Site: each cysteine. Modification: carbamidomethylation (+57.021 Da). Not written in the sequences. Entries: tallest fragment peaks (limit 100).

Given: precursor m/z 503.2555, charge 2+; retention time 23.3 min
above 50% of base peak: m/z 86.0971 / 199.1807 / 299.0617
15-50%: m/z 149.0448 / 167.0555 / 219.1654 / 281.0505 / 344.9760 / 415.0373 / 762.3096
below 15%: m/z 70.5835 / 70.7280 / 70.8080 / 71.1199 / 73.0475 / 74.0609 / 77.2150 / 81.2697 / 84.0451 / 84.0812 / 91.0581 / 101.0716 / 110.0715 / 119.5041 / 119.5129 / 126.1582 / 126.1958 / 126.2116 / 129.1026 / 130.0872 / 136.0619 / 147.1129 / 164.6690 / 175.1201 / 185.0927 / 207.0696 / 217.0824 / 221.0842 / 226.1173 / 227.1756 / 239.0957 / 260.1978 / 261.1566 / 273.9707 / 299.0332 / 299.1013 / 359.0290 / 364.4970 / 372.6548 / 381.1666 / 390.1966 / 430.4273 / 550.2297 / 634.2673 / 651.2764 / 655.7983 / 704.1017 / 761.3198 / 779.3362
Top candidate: LIQTCENK
Posterior probability: 99%
Modified residues: only the fixed ones
Formula: C41H72N12O15S
Error: +0.4 ppm
Backbone bonds with an ion: 6 of 7
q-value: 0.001
Observed mass: 1004.496 Da
Order taken from the database: none
Matched peaks: {"86.0971": "imm(L/I)", "199.1807": "a2", "762.3096": "y6-NH3", "779.3362": "y6", "651.2764": "y5", "101.0716": "imm(Q)", "129.1026": "y1-H2O", "261.1566": "y2", "147.1129": "y1", "227.1756": "b2", "761.3198": "y6-H2O", "84.0812": "imm(K-NH3)", "550.2297": "y4", "381.1666": "y6-H2O^2", "84.0451": "imm(E-H2O)", "74.0609": "imm(T)", "130.0872": "y1-NH3", "390.1966": "y3"}

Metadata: Sample origin: Drosophila melanogaster. Sample details: material: flight muscle. Digested with trypsin. Fragmentation by HCD; spectra measured on Q Exactive HF.